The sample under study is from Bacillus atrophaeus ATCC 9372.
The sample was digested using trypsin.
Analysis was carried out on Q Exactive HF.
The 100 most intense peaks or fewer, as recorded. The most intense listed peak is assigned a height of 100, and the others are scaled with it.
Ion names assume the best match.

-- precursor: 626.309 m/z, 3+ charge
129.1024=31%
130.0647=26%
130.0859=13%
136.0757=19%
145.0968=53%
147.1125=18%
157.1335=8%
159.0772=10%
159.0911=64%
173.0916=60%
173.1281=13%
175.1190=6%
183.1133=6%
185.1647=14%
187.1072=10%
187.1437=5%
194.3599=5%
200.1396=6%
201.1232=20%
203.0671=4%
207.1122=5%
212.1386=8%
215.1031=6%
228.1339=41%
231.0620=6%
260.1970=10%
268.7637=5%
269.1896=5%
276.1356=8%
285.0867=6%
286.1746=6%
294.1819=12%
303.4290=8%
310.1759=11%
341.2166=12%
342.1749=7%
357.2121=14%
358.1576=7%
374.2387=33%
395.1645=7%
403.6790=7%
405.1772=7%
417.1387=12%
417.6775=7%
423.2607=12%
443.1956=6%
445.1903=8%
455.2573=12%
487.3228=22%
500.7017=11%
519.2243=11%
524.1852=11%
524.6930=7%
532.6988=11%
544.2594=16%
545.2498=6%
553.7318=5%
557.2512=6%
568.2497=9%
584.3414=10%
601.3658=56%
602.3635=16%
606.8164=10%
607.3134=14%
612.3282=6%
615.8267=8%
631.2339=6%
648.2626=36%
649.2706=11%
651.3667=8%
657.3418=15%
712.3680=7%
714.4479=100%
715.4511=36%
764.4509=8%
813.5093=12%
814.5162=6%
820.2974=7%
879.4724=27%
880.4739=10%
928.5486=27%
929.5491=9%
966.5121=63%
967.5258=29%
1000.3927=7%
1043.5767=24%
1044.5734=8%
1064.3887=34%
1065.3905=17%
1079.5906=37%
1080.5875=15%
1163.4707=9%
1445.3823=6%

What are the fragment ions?
714.4479 [y6+] | 159.0911 [imm(W)] | 601.3658 [y5+] | 228.1339 [int(IN)] | 715.4511 [y6+ M+1] | 648.2626 [b5+] | 1064.3887 [b8+] | 374.2387 [y3+] | 129.1024 [y1-H2O+] | 928.5486 [y8+] | 1043.5767 [y9+] | 487.3228 [y4+] | 147.1125 [y1+] | 1065.3905 [b8+ M+1] | 602.3635 [y5+ M+1] | 607.3134 [y10-NH3++ M+1] | 357.2121 [y3-NH3+] | 130.0859 [y1-NH3+] | 455.2573 [int(ININ)] | 813.5093 [y7+] | 341.2166 [int(INI)] | 417.1387 [int(WDD)] | 519.2243 [b4+] | 649.2706 [b5+ M+1] | 532.6988 [b8++] | 524.1852 [b8-NH3++] | 187.1072 [int(DV-CO)] | 606.8164 [y10-NH3++] | 260.1970 [y2+] | 584.3414 [y5-NH3+] | 1163.4707 [b9+] | 929.5491 [y8+ M+1] | 276.1356 [b2+] | 212.1386 [b2-CH4SO+] | 1044.5734 [y9+ M+1] | 342.1749 [int(NIN)] | 417.6775 [b6++] | 1000.3927 [b8-CH4SO+] | 405.1772 [b3+] | 215.1031 [int(DV)] | 631.2339 [b5-NH3+] | 200.1396 [int(IN-CO)] | 231.0620 [int(DD)] | 814.5162 [y7+ M+1] | 203.0671 [int(DD-CO)]

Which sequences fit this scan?
M[Oxidation]KENEWDDVININLK
Confidence: 0.99
Another precursor seems to contribute: TALSDIEVIYK/2 at m/z 626.35, with 173.0916 [b2+] | 286.1746 [b3+] | 310.1759 [y2+] | 423.2607 [y3+] | 651.3667 [y5+] | 764.4509 [y6+] | 966.5121 [y8+] | 1079.5906 [y9+]